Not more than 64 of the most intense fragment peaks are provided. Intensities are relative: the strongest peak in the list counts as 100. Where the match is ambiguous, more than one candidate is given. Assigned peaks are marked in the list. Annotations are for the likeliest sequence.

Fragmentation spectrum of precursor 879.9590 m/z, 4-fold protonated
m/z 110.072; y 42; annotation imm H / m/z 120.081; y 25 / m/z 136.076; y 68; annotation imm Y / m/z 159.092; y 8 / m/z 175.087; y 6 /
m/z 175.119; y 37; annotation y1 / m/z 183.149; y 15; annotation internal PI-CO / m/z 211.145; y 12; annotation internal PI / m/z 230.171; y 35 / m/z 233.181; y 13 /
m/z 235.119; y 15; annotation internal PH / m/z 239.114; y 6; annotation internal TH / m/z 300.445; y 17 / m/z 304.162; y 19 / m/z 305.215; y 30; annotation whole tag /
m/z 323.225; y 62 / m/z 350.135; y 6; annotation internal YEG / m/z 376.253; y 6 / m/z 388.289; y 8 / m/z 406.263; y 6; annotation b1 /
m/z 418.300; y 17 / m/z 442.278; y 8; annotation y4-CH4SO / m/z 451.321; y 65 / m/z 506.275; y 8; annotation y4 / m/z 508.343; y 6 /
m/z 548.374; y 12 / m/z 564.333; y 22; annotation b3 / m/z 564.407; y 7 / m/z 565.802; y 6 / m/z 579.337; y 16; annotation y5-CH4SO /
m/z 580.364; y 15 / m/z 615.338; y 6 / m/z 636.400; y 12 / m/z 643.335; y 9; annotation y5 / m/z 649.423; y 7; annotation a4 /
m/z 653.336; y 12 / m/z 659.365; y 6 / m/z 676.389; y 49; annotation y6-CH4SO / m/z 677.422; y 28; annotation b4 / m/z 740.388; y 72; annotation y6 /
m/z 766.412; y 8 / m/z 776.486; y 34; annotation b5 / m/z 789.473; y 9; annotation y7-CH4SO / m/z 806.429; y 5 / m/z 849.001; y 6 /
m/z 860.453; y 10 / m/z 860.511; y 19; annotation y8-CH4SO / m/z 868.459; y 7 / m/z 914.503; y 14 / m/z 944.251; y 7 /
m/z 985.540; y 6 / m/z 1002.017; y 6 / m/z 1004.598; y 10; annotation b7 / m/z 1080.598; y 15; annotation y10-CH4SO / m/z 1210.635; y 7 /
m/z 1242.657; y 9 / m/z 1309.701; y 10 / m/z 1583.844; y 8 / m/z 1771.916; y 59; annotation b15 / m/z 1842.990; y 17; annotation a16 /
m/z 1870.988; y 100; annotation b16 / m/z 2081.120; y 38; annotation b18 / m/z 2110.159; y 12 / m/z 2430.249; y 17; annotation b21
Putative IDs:
1) [TMTpro]-TTGIVLDSGDGVTHNVPIYEGYALPHAIM[Oxidation]R (probable)
Modifications: a TMTpro tag on the N-terminus and oxidation on M29
Error: +0.7 ppm
Matched intensity: 62%
Bond coverage: 13 of 29
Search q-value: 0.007

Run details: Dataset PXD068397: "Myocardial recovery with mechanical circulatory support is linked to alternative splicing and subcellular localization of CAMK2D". Organism(s): Homo sapiens. The peptides come from proteins digested with trypsin. Spectra from Q Exactive HF-X. Note that fragments of known charge are reported as if singly charged.